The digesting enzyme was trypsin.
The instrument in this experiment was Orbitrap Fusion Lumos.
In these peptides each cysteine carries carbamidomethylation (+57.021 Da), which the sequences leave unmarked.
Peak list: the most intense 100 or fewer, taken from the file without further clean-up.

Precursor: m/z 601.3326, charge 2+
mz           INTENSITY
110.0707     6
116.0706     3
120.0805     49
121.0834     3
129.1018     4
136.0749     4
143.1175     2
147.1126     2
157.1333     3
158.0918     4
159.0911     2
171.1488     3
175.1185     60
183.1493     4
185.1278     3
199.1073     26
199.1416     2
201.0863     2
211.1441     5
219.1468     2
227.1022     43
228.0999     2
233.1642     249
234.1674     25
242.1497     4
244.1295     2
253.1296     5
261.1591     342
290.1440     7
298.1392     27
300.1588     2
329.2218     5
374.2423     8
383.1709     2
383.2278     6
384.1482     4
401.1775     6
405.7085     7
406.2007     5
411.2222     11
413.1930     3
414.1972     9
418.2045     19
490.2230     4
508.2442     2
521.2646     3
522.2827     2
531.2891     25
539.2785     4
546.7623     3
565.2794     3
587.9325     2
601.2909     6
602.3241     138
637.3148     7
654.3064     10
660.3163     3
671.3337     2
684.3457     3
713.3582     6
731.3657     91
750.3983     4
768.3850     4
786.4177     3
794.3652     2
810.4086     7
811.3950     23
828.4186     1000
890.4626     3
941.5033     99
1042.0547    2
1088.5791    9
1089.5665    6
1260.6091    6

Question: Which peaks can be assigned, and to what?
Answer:
  828.4186 y7
  261.1591 b2
  233.1642 a2
  941.5033 y8
  731.3657 y6
  175.1185 y1
  120.0805 Imm-F
  227.1022 int PE
  298.1392 int PEA
  199.1073 int PE-CO
  531.2891 y4
  234.1674 a2 iso1
  811.3950 y7-NH3
  418.2045 y3
  411.2222 int IPEA
  654.3064 int PEAIQD
  1088.5791 y9
  374.2423 b3
  290.1440 y2
  405.7085 y7-H2O^2
  810.4086 y7-H2O
  401.1775 y3-NH3
  713.3582 y6-H2O
  211.1441 int IP
  406.2007 y7-NH3^2
  158.0918 y1-NH3
  242.1497 int IQ
  539.2785 int PEAIQ
  183.1493 int IP-CO
  157.1333 int AI-CO
  121.0834 Imm-F iso1
  185.1278 int AI
  201.0863 int EA

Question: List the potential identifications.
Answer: LFIPEAIQDR (0.99)

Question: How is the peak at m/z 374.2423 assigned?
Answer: It is b3 at m/z 374.2423: the first 3 residues (LFI), charge 1+.

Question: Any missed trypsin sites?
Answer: No site was missed.

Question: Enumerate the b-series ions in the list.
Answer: b2 and b3.

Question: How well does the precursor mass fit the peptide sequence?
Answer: Against the calculated m/z of 601.3324, the error is +0.3 ppm.